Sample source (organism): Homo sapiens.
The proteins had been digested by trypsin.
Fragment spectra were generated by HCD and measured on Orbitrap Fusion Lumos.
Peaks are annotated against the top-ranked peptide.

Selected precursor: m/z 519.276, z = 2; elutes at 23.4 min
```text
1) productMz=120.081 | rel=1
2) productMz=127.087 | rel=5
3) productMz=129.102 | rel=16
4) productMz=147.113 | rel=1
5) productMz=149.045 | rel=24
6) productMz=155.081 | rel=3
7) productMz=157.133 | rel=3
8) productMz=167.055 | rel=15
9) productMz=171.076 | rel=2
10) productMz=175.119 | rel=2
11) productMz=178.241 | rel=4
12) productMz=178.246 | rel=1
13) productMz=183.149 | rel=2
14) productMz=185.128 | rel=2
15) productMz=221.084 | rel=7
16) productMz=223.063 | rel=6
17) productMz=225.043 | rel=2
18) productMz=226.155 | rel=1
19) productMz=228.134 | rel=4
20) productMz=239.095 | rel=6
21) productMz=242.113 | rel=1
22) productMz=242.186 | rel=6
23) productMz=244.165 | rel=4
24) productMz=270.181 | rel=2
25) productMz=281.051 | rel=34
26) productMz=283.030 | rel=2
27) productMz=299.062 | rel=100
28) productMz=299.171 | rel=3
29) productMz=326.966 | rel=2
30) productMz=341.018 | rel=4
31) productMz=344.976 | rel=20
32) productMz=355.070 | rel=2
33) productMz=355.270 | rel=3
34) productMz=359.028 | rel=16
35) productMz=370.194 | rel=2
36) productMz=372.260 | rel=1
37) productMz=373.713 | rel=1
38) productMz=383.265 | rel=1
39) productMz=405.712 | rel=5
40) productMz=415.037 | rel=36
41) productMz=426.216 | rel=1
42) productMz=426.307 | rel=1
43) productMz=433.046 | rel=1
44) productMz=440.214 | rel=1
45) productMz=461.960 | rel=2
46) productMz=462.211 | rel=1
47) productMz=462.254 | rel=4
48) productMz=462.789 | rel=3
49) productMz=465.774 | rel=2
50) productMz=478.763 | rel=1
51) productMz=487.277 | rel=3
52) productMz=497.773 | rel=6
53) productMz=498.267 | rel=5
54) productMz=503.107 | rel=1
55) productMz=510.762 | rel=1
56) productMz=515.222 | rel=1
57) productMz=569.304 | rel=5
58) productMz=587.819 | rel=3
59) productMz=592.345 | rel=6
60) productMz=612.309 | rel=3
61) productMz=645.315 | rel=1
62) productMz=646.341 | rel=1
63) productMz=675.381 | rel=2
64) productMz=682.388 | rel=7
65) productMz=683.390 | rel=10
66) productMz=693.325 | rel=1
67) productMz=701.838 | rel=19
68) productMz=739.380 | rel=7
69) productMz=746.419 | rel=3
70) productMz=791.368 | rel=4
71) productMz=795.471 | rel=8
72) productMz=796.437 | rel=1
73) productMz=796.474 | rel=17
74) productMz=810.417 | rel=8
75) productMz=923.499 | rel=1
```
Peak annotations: y1 147.113 | y2 244.165 | y3 372.260 | y5 592.345 | y6 739.380 | y6^2 370.194 | y7 810.417 | y7^2 405.712 | y8 923.499 | y8^2 462.254 | b2 228.134 | b3 299.171 | y1-H2O 129.102 | y2-H2O 226.155 | y6-CH4SO 675.381 | y7-CH4SO 746.419 | y7-CH4SO^2 373.713 | precursor-CH4SO^2 487.277 | precursor-NH3^2 510.762
Likeliest peptide: [Carbamyl]-ALAM[Oxidation]GYKPK (prob. 40%)